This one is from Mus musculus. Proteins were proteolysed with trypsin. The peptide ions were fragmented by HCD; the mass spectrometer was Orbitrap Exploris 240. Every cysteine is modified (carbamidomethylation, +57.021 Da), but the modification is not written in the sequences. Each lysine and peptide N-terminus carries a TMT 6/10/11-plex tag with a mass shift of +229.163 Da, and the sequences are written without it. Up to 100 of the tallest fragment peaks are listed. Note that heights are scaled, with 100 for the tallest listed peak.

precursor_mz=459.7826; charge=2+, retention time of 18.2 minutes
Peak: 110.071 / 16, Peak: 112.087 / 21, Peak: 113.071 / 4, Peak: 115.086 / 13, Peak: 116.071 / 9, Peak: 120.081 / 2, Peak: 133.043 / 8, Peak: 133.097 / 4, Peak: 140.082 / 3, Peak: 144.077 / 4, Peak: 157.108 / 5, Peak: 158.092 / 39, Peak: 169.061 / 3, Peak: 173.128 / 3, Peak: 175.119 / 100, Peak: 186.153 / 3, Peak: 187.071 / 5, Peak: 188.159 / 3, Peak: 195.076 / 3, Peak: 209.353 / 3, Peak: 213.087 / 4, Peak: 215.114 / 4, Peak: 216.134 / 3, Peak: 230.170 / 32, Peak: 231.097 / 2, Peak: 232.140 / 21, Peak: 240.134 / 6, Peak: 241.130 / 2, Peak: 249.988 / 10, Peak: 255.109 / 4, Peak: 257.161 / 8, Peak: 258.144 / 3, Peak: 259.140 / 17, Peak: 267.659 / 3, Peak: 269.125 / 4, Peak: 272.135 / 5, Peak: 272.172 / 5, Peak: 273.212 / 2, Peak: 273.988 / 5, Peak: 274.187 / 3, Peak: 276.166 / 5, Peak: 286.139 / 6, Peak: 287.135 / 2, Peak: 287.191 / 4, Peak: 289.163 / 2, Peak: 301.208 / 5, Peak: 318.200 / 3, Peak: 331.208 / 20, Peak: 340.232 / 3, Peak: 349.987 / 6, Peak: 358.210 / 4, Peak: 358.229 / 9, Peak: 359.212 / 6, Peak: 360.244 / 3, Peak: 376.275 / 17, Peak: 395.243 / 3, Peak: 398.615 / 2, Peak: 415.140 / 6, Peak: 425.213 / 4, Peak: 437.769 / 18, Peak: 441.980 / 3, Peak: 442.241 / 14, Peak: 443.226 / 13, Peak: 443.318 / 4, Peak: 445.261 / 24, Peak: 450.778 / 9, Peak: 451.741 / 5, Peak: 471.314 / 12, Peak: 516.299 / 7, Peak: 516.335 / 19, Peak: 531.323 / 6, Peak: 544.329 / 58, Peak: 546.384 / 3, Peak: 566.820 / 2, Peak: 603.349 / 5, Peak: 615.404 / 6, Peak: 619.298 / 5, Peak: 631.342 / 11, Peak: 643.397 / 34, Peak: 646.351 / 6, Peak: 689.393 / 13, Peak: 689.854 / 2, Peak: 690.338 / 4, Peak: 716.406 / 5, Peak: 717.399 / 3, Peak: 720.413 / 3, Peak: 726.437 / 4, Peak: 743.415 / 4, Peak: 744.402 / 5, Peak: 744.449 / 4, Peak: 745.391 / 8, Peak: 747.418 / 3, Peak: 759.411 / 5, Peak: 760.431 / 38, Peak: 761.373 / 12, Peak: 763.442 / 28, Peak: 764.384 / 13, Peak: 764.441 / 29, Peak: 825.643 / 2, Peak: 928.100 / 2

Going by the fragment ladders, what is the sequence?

The precursor is at m/z 459.7826, its charge is 2+, and its neutral mass is 917.551 Da.

y ions in order from the C-terminus, measured from water plus a proton (19.018):
y1 175.119: +156.101 = R
y2 276.166: +101.047 = T
y? 531.323: +255.157 = a gap that may be R + V (this step gives no order)
What remains between the final y ion and the whole peptide (MH+)? 387.23 = a gap that may be A + S, or G + T, after taking off the terminal +229.16 (this step gives no order)

The b ions, taken from the N-terminus, build up from a proton (1.007):
b1 287.191: +286.184 = G with the terminal +229.16
b3 445.261: +158.070 = a gap that may be A + S, or G + T (this step gives no order)
b4 544.329: +99.068 = V
b5 643.397: +99.068 = V
b6 744.449: +101.052 = T
Last b -> MH+ - H2O (whole peptide): 156.10 = R

Joining the ladders at b 287.191 and y 531.323: 101.05 = T
Joining the ladders at b 445.261 and y 531.323: 57.02 = G

Record: peptide GTGVVTR, matched; mass 917.550 Da, calculated.

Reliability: probable
Annotation: 112.087 R-NH3 immonium | 157.108 y(1)-H2O | 158.092 y(1)-NH3 | 175.119 y(1) | 230.170 cleaved tag | 240.134 TGV-H2O internal | 257.161 y(5)-H2O²⁺ | 258.144 TGV internal | 259.140 y(2)-NH3 | 276.166 y(2) | 287.191 b(1) | 358.210 y(3)-NH3 | 360.244 a(2) | 445.261 b(3) | 450.778 p-H2O²⁺ | 516.335 a(4) | 531.323 y(5) | 544.329 b(4) | 615.404 a(5) | 643.397 b(5) | 726.437 b(6)-H2O | 744.449 b(6)